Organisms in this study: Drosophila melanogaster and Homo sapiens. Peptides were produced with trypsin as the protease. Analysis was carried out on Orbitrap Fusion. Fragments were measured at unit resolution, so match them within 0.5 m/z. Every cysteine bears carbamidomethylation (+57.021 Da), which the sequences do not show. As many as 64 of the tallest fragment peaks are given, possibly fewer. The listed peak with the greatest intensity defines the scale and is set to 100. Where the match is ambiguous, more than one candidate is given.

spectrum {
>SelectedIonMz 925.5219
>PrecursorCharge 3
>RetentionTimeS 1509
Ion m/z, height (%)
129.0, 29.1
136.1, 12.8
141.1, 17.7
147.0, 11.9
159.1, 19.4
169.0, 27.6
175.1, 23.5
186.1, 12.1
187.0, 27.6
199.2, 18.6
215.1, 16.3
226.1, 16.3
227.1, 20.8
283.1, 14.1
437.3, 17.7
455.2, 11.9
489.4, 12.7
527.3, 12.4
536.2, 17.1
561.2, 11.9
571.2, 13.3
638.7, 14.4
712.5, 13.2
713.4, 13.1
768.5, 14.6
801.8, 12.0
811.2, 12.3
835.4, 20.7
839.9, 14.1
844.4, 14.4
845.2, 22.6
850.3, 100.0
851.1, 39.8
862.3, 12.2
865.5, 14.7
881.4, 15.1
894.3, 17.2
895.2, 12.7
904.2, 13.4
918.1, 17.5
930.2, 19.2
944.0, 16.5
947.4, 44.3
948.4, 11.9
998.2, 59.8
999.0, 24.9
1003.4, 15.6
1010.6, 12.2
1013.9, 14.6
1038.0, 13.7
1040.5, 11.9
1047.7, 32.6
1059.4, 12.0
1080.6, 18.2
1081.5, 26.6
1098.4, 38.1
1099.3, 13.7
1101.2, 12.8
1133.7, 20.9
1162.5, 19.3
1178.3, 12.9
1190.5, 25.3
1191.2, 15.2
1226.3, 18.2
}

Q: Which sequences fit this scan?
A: LLPAGGATVTGNSVIGGTKPNSVQILGPR, probability 99%

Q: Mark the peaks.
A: y(1) 175.1, a(2) 199.2, b(2) 227.1, y(14)++ 712.5, y(27)+++ 850.3, y(17)++ 862.3, b(10) 881.4, y(19)++ 947.4, y(20)++ 998.2, y(21)++ 1047.7, y(10) 1080.6, y(22)++ 1098.4, y(23)++ 1133.7, y(24)++ 1162.5, y(26)++ 1226.3